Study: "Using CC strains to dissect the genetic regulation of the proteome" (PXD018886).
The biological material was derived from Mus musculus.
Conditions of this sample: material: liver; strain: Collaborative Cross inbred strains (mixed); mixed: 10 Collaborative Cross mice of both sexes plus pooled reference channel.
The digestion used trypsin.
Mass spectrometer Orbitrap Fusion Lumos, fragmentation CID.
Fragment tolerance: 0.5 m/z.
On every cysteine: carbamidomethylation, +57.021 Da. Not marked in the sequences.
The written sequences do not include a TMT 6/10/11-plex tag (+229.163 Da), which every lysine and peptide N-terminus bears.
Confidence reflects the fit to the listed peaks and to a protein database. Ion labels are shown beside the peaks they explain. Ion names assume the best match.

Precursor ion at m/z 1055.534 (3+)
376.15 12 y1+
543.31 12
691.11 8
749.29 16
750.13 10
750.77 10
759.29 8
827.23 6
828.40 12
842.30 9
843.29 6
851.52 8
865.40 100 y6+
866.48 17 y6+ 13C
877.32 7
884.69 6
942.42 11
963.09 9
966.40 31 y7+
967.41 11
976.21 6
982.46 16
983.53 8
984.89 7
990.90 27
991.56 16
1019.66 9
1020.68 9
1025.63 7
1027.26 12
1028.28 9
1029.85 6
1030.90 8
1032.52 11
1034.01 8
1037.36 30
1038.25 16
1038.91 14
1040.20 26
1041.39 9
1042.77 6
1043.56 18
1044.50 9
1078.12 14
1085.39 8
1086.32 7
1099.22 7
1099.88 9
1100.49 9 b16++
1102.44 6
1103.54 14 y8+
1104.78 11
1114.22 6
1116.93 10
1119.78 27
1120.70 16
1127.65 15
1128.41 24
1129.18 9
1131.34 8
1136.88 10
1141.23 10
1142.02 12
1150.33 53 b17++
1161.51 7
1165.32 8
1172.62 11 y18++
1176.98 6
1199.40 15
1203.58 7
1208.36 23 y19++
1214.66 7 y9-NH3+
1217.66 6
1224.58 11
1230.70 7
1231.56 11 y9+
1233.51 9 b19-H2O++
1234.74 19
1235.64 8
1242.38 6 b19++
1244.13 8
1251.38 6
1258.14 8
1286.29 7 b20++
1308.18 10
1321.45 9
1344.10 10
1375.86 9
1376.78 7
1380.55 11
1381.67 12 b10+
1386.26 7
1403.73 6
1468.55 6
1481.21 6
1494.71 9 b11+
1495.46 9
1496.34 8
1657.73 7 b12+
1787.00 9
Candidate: YLQ[+0.9840]DAGCPVFLYEFQHTPSSFAK
How sure: tentative
Other possibilities: YLQDAGCPVFLYEFQHTPSSFAK via the M+1 peak (doubtful)
Either deamidation, or the instrument picked a heavier isotope.
Neutral mass: 3163.580 Da